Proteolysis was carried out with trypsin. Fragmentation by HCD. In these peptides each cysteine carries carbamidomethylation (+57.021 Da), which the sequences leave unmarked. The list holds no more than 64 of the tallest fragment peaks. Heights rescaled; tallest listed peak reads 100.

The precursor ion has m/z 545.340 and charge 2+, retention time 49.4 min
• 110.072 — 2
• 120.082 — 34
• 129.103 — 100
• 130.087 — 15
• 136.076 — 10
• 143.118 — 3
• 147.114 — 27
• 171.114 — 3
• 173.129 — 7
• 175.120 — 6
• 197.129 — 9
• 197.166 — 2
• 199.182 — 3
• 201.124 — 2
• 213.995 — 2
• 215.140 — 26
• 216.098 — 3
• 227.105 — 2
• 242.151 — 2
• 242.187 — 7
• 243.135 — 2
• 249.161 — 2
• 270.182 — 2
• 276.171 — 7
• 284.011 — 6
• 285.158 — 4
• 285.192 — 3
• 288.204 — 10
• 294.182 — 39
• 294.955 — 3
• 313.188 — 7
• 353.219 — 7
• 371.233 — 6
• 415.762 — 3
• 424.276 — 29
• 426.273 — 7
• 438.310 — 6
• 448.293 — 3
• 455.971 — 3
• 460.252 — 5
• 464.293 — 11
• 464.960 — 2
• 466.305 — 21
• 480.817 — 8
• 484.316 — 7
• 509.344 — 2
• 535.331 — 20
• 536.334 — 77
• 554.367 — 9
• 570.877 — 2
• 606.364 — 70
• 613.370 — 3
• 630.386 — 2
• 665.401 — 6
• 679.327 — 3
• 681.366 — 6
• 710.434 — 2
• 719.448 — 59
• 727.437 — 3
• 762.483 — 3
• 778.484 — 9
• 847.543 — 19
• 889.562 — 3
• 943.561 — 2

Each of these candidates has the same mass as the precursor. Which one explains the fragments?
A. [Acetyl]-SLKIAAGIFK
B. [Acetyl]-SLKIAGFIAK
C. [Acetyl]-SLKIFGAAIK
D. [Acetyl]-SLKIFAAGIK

A - [Acetyl]-SLKIAAGIFK. b and y ions that find a matching peak: 13 for A, 11 for B, 10 for C and 10 for D.

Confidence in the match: near certain
Labelled peaks: {"120.082": "immonium F", "129.103": "y1-H2O", "130.087": "y1-NH3", "143.118": "internal-GI-CO", "147.114": "y1", "171.114": "internal-GI", "215.140": "a2", "242.151": "internal-AGI", "242.187": "internal-LK", "243.135": "b2", "276.171": "y2-H2O", "294.182": "y2", "313.188": "internal-IAAG", "353.219": "b3-H2O", "371.233": "b3", "415.762": "y8-NH3++", "424.276": "y8++", "464.293": "y4", "466.305": "b4-H2O", "480.817": "y9++", "484.316": "b4", "535.331": "y5", "536.334": "parent-H2O++", "606.364": "y6", "665.401": "b7-H2O", "719.448": "y7", "778.484": "b8-H2O", "847.543": "y8", "943.561": "b9"}